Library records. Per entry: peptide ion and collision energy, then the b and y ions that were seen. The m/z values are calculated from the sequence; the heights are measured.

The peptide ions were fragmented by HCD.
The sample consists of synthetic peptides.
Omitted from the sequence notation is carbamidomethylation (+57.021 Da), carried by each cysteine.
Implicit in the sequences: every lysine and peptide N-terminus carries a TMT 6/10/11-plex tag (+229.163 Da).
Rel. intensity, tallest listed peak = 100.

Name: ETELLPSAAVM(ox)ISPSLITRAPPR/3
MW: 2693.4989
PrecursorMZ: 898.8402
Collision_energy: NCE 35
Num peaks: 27
175.119 11 y1
272.172 3 y2
359.213 18 b1
369.224 13 y3
440.262 9 y4
460.260 4 b2
462.293 3 y8^2
554.335 14 y10^2
589.303 27 b3
597.851 12 y11^2
654.393 6 y12^2
697.410 2 y6
702.387 49 b4
815.471 100 b5
940.525 13 y18^2
997.067 3 y19^2
999.556 6 b7
1053.609 5 y20^2
1070.593 10 b8
1107.663 15 y10
1118.130 4 y21^2
1141.630 20 b9
1163.648 3 b20^2
1168.654 6 y22^2
1194.695 9 y11
1240.699 8 b10
1307.779 5 y12

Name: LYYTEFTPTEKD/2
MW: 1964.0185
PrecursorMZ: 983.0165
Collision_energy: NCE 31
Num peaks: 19
343.254 79 b1
491.303 33 y2
506.318 57 b2
620.345 9 y3
669.381 39 b3
721.393 6 y4
770.429 20 b4
818.446 100 y5
899.471 37 b5
916.498 43 b11^2
919.493 36 y6
1046.540 27 b6
1066.562 26 y7
1147.587 31 b7
1195.604 11 y8
1296.652 18 y9
1459.715 9 y10
1474.730 4 b10
1622.779 8 y11

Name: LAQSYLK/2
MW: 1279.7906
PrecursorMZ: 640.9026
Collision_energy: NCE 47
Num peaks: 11
343.254 100 b1
376.276 63 y1
414.291 66 b2
489.360 28 y2
542.350 50 b3
629.382 36 b4
652.423 12 y3
739.455 13 y4
792.445 11 b5
867.514 4 y5
938.551 3 y6

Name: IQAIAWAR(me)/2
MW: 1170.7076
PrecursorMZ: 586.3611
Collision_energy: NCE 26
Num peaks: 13
189.135 100 y1
343.254 96 b1
446.251 8 y3
471.313 35 b2
517.288 13 y4
542.350 34 b3
630.372 18 y5
655.434 30 b4
701.409 26 y6
726.471 67 b5
829.468 88 y7
912.550 34 b6
983.588 49 b7

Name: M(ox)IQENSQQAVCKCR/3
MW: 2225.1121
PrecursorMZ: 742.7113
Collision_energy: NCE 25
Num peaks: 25
175.119 36 y1
335.150 9 y2
346.707 11 y3^2
377.206 60 b1
426.723 18 y4^2
476.257 14 y5^2
490.290 32 b2
511.775 29 y6^2
575.805 15 y7^2
618.348 18 b3
639.834 11 y8^2
683.350 44 y9^2
740.372 100 y10^2
747.391 34 b4
804.893 29 y11^2
852.438 34 y4
861.434 26 b5
868.922 68 y12^2
925.464 83 y13^2
946.492 13 b12^2
951.507 14 y5
1022.544 27 y6
1026.507 39 b13^2
1076.524 11 b7
1150.602 20 y7

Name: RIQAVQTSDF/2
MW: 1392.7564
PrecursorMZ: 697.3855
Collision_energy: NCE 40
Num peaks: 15
166.086 55 y1
281.113 35 y2
368.145 3 y3
386.271 21 b1
399.263 41 b5^2
463.293 100 b6^2
499.355 16 b2
513.817 18 b7^2
557.333 15 b8^2
614.846 54 b9^2
627.414 16 b3
698.451 32 b4
797.519 39 b5
925.578 21 b6
1228.685 6 b9

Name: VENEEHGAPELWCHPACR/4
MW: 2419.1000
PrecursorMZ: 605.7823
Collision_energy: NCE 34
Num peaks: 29
175.119 9 y1
252.123 3 y4^2
320.653 9 y5^2
329.239 5 b1
335.150 4 y2
400.668 6 y6^2
406.187 5 y3
458.281 5 b2
484.238 18 b6^2
493.708 4 y7^2
503.239 100 y4
512.748 30 b7^2
530.907 5 y13^3
548.267 40 b8^2
572.324 10 b3
640.298 31 y5
661.315 39 b10^2
663.298 18 y10^2
698.816 5 y11^2
701.367 20 b4
717.857 34 b11^2
727.327 8 y12^2
800.329 24 y6
810.896 6 b12^2
830.409 34 b5
890.912 6 b13^2
967.468 5 b6
986.408 10 y7
1095.527 11 b8